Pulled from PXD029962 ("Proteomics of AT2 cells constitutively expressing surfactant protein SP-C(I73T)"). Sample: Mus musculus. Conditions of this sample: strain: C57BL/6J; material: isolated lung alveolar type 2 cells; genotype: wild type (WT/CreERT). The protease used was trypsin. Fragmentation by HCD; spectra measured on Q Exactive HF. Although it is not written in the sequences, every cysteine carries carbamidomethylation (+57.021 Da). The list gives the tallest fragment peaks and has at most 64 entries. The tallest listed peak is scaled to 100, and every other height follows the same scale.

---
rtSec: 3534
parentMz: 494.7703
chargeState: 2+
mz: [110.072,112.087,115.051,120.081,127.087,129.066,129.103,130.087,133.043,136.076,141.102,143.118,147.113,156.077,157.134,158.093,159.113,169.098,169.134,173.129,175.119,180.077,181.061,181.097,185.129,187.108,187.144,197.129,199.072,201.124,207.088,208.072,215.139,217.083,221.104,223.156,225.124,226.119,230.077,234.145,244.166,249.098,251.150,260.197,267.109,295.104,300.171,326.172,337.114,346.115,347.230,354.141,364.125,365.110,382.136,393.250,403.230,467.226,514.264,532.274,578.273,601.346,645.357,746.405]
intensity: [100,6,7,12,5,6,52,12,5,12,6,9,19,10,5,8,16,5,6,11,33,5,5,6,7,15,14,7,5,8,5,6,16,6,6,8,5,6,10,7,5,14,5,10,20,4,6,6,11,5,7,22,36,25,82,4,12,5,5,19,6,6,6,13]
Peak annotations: 175.119 y1; 403.230 y3; 532.274 y4; 645.357 y5; 746.405 y6; 158.093 y1-NH3; 514.264 y4-H2O; 225.124 b2-H2O; 326.172 b3-H2O; 215.139 a2; 112.087 imm. R-NH3
Putative peptide: ELTLEVER
Certainty: 90%
Alternatives: none
PTMs: none | Share of listed intensity explained: 16% | From protein: Centrosomal protein of 135 kDa (Cep135, Q6P5D4) | Residues: 419-426